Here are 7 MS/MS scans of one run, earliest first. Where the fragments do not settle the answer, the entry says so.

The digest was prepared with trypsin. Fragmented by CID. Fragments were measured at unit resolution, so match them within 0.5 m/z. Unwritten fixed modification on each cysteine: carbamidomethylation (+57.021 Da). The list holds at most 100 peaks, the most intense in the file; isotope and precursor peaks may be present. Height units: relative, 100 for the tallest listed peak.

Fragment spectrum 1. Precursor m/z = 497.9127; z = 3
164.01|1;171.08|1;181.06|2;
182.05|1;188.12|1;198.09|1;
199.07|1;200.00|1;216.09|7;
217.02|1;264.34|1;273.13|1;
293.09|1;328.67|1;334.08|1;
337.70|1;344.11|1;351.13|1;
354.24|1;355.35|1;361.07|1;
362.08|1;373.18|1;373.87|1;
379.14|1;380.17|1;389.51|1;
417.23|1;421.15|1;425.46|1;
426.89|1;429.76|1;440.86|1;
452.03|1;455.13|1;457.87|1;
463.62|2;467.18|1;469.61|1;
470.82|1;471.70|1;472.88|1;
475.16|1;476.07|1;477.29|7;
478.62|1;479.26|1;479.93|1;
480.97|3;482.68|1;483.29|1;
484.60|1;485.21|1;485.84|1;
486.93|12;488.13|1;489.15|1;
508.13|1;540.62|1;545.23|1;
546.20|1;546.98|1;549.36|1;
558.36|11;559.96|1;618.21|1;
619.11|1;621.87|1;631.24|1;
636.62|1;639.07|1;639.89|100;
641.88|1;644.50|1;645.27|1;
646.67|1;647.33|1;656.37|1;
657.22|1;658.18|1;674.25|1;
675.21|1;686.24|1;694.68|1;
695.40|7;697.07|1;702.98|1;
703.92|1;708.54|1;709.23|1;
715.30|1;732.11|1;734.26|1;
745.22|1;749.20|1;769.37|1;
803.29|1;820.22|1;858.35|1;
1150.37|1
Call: unidentified

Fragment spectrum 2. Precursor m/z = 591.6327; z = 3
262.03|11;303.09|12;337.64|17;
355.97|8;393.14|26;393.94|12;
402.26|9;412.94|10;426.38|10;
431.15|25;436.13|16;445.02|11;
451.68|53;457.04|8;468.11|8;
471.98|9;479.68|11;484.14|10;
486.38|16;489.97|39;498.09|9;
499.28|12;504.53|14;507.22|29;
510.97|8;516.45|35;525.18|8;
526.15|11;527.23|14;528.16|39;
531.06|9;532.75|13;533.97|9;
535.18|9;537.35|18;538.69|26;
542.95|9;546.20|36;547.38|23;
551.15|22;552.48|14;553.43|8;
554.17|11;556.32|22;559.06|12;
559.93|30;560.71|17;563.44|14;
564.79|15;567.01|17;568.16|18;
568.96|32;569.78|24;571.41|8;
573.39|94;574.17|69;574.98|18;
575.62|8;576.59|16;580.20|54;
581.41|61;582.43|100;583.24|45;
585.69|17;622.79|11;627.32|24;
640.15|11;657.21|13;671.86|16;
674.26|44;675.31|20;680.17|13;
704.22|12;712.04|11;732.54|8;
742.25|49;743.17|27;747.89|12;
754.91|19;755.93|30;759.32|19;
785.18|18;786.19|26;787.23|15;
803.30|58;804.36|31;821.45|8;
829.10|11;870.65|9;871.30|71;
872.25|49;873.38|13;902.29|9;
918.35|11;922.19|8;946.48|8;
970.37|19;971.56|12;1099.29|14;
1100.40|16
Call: VRELEN(+0.98)EVENEQKR
Certainty: probable
Matched peaks: b7 = 871.30 | y6 = 803.30 | y7 2+ = 451.68 | b6 = 742.25 | b7 isotope = 872.25 | y5 = 674.26 | y8 2+ = 516.45 | y6 isotope = 804.36 | b6 isotope = 743.17 | y3 = 431.15 | b5 = 627.32 | y5 isotope = 675.31 | y12 2+ = 759.32 | b8 = 970.37 | b11 2+ = 671.86 | b7 2+ = 436.13 | y5-NH3 = 657.21 | y2 = 303.09 | b8 isotope = 971.56 | y7 = 902.29

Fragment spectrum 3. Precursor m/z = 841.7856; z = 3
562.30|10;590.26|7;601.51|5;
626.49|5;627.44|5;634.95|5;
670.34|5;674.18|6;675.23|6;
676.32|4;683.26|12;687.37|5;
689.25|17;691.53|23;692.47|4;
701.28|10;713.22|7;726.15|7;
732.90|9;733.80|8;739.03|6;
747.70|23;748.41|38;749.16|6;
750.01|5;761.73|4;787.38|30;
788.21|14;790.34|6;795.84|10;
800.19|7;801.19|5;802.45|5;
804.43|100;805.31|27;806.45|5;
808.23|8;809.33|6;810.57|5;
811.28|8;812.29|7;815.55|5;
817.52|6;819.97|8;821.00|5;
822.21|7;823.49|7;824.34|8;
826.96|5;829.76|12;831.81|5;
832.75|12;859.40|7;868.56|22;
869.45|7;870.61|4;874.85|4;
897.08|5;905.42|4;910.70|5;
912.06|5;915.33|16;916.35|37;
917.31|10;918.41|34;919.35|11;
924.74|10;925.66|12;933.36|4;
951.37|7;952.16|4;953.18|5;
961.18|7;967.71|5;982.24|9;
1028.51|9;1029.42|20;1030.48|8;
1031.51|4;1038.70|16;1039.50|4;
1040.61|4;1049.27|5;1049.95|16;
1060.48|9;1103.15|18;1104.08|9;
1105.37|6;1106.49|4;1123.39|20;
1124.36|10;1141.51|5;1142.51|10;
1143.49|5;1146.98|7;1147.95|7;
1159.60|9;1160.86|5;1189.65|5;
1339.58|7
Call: FRGHLDNISNNLLIGAINIEN(+0.98)GK
Certainty: probable
Runners-up: FRGHLDNISNNLLIGAINIENGK selected as M+1, outside chance
Matched peaks, taking the likeliest candidate: b14 2+ = 804.43 | y9 = 916.35 | b13 2+ = 747.70 | b12 2+ = 691.53 | b16 2+ = 868.56 | y10 = 1029.42 | b20 2+ = 1103.15 | b19 2+ = 1038.70 | b15 2+ = 832.75 | y9 isotope = 917.31 | y11 = 1142.51 | b18 2+ = 982.24 | y10 isotope = 1030.48 | y6 = 675.23 | y11 isotope = 1143.49

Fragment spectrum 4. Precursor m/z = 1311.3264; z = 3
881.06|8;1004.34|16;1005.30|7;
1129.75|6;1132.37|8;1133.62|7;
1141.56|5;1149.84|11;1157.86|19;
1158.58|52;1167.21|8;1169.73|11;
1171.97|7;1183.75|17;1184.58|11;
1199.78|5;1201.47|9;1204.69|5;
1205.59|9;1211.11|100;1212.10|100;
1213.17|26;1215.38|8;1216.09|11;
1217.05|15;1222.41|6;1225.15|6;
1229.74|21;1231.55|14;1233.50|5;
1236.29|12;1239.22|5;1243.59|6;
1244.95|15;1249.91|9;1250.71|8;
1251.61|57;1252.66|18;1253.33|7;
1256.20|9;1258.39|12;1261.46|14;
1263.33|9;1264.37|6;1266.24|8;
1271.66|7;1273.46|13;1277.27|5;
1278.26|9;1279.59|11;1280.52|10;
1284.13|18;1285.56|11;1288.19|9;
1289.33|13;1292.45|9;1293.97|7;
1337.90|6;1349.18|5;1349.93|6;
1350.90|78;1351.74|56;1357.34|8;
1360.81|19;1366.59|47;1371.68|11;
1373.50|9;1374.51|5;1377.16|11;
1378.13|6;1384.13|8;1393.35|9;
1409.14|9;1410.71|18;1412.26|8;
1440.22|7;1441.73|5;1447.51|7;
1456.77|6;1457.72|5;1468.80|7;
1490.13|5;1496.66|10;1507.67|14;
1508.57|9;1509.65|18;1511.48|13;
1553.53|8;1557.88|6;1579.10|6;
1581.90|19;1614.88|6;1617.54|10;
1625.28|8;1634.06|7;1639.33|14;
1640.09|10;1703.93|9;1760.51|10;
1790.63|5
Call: ILQGNEN(+0.98)GNFIISTDPNTNEGVLCVVKPLNYEVNR
Certainty: uncertain
Runners-up: ILQGNENGNFIISTDPNTN(+0.98)EGVLCVVKPLNYEVNR, outside chance; ILQGNENGNFIISTDPN(+0.98)TNEGVLCVVKPLNYEVNR, outside chance; ILQGNENGNFIISTDPNTNEGVLCVVKPLN(+0.98)YEVNR, outside chance
Matched peaks, taking the likeliest candidate: b25 2+ = 1350.90 | y20 2+ = 1158.58 | y24 2+ = 1366.59 | y28 2+ = 1581.90 | y8 = 1004.34 | y10 = 1231.55 | y29 2+ = 1639.33 | y21 2+ = 1216.09 | y26 2+ = 1496.66 | y30 2+ = 1703.93 | b11 = 1201.47 | y27 2+ = 1553.53 | y22 2+ = 1266.24 | y8 isotope = 1005.30

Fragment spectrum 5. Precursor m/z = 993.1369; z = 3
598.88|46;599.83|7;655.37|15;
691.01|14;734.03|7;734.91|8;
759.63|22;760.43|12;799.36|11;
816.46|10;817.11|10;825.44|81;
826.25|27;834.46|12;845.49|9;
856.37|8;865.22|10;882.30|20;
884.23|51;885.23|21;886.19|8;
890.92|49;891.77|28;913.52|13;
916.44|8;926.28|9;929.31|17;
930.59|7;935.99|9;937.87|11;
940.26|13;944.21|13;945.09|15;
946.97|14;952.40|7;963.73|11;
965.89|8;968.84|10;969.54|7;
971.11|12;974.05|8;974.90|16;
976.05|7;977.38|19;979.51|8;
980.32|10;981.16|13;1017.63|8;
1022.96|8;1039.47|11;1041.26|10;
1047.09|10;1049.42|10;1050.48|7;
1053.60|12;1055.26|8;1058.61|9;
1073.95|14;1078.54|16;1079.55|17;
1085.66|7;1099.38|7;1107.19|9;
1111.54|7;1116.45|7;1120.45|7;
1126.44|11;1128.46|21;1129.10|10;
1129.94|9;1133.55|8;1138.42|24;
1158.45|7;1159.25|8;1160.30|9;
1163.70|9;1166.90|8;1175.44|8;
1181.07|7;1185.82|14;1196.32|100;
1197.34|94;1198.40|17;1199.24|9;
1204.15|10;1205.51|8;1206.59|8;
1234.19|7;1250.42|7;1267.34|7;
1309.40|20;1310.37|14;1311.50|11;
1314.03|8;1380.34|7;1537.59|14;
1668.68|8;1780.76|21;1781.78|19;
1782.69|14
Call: VTATYNQSPASFLSSILPSQPDYCN(+0.98)SK selected as M+1
Certainty: favoured
Matched peaks: y10 = 1196.32 | y10 isotope = 1197.34 | b16-H2O 2+ = 825.44 | y7 = 884.23 | b17 2+ = 890.92 | y10 2+ = 598.88 | b17 = 1780.76 | y7 isotope = 885.23 | y11 = 1309.40 | b17 isotope = 1781.78 | y16 2+ = 929.31 | y11 2+ = 655.37 | y11 isotope = 1310.37 | b13 2+ = 691.01 | b16 2+ = 834.46 | b8 = 865.22 | b20 2+ = 1047.09 | b19-H2O 2+ = 974.05 | b11 = 1120.45 | b12-NH3 = 1250.42 | y9 = 1099.38 | b12 = 1267.34 | b18-H2O 2+ = 930.59

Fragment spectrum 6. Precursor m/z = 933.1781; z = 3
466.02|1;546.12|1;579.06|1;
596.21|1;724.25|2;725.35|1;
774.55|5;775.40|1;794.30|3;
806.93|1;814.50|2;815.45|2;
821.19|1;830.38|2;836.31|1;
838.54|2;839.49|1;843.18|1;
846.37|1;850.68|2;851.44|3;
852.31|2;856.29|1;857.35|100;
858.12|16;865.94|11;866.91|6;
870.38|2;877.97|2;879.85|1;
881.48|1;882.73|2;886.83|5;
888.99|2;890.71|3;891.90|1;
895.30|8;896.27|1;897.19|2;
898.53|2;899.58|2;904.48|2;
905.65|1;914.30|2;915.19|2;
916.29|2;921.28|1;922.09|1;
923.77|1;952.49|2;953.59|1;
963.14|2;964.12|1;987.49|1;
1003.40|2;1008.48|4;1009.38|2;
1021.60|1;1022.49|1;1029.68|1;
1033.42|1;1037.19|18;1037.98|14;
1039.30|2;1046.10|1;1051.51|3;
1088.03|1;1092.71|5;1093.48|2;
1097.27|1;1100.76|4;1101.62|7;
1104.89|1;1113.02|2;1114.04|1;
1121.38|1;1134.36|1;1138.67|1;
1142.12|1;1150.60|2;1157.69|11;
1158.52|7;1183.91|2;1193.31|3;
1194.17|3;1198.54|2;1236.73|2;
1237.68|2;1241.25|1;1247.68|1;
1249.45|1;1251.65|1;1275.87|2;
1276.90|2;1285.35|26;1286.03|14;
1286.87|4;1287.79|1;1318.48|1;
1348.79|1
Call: LNPSALQPVLTDPTLHEVYLISTFK selected as M+1
Certainty: probable
Matched peaks: y23 3+ = 857.35 | y23 2+ = 1285.35 | y18 2+ = 1037.19 | y20 2+ = 1157.69 | y24 3+ = 895.30 | y13 2+ = 774.55 | y8-H2O = 952.49 | b17 2+ = 914.30 | y8-H2O isotope = 953.59

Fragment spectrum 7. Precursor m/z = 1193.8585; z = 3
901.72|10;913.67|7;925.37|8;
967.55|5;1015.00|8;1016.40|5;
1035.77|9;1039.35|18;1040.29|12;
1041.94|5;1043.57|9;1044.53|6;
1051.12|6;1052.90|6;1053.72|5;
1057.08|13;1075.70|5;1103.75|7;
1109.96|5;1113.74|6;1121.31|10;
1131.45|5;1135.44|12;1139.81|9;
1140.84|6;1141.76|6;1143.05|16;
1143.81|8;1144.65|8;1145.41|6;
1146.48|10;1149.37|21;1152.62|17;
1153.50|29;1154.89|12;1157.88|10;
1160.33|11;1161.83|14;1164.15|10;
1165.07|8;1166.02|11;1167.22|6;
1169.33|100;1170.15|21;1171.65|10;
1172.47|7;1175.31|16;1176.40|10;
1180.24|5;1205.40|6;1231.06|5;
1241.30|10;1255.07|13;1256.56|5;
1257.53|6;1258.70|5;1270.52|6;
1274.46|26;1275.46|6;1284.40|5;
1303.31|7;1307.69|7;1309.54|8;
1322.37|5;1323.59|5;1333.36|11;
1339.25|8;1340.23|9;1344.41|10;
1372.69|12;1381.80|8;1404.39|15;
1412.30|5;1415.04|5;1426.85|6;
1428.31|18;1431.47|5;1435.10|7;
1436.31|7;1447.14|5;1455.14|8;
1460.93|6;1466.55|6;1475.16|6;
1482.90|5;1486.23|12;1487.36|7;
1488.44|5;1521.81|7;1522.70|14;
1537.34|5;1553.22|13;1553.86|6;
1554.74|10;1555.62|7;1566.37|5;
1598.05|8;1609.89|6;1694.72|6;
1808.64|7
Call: QFTGPEIQFLLSCSEADENEMINCEEFANR selected as M+1
Certainty: uncertain
Runners-up: QFTGPEIQFLLSCSEADEN(+0.98)EMINCEEFANR, outside chance; QFTGPEIQFLLSCSEADENEMIN(+0.98)CEEFANR, outside chance
Matched peaks, taking the likeliest candidate: y8 = 1039.35 | y9 = 1152.62 | y8 isotope = 1040.29 | y9-NH3 = 1135.44 | y7 = 925.37 | b13 = 1521.81